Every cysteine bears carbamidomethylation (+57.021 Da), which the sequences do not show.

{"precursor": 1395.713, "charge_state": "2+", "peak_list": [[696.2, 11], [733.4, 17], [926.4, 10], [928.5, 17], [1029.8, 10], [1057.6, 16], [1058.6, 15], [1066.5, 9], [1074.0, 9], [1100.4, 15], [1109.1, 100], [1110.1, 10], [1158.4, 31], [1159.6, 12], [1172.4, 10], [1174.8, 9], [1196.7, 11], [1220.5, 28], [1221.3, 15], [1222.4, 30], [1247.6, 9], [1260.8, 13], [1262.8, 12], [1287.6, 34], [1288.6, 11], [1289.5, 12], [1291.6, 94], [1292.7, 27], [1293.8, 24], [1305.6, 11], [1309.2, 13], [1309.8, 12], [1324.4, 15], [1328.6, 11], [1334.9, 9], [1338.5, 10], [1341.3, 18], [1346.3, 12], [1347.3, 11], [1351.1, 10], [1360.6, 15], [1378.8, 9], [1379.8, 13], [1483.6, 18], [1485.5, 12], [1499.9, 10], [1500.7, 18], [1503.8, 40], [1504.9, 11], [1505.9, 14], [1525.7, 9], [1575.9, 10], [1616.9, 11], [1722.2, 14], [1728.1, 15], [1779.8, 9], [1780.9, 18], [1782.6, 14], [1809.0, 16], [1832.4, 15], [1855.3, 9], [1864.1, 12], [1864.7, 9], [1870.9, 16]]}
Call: AFADAVPSWDNIVIAYEPVWAIGTGK, probability 90%
PTMs: none
Calculated monoisotopic mass: 2789.4065 Da
Matched intensity: 32%
Backbone bonds with an ion: 7 of 25
Observed mass: 2789.411 Da
Explained peaks: {"928.5": "y9", "1057.6": "y10", "1220.5": "y11", "1291.6": "y12", "1503.8": "y14", "1616.9": "y15", "1158.4": "y21++", "1287.6": "b12", "1499.9": "b14", "1221.3": "y11 isotope", "1288.6": "b12 isotope", "1292.7": "y12 isotope", "1504.9": "y14 isotope"}

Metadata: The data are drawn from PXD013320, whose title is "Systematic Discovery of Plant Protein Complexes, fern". The sample was prepared from Ceratopteris richardii. Sample details: run type: fraction series; material: frond extract; extract: native extract, size exclusion chromatography. The peptides come from proteins digested with trypsin. Instrument for these spectra: Orbitrap Fusion. Fragment tolerance: 0.5 m/z.